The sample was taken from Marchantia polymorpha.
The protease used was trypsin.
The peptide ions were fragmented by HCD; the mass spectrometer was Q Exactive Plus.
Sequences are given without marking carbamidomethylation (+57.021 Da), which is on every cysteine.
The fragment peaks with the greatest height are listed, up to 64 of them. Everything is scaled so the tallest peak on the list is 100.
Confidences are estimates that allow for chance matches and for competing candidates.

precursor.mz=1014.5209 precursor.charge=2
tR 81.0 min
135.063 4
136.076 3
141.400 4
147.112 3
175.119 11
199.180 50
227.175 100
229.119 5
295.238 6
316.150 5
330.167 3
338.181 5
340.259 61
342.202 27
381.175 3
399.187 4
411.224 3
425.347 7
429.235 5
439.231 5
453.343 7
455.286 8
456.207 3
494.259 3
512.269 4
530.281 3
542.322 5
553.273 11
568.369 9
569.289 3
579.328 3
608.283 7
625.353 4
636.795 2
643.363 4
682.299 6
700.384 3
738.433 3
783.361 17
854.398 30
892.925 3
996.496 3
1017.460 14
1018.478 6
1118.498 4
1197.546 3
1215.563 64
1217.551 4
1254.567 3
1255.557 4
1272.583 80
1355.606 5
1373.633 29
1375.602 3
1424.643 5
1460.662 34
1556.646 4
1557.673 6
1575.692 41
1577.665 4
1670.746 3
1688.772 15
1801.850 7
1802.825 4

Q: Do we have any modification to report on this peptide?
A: No reportable modification.

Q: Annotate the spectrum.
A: [(136.076, "imm(Y)"), (175.119, "y1"), (199.180, "a2"), (227.175, "b2"), (229.119, "int(LD)"), (316.150, "int(LDS)"), (338.181, "y2"), (340.259, "b3"), (342.202, "int(LLD)"), (425.347, "a4"), (429.235, "int(LLDS)"), (439.231, "y3"), (453.343, "b4"), (455.286, "int(ILLD)"), (553.273, "y4"), (568.369, "b5"), (608.283, "y10 2+"), (636.795, "y11 2+"), (738.433, "b7-H2O"), (783.361, "y6"), (854.398, "y7"), (892.925, "y16-NH3 2+"), (1017.460, "y8"), (1197.546, "y10-H2O"), (1215.563, "y10"), (1254.567, "y11-H2O"), (1255.557, "y11-NH3"), (1272.583, "y11"), (1373.633, "y12"), (1460.662, "y13"), (1557.673, "y14-H2O"), (1575.692, "y14"), (1688.772, "y15"), (1801.850, "y16")]

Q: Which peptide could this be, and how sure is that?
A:
  LILLDSTGPTYATENTYR, 0.99

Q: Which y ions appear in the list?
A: y1, y2, y3, y4, y6, y7, y8, y10, y11, y12, y13, y14, y15 and y16.

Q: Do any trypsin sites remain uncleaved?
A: Count: 0.

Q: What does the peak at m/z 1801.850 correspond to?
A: For m/z 1801.850, the assignment is y16: the last 16 residues (LLDSTGPTYATENTYR), charge 1+.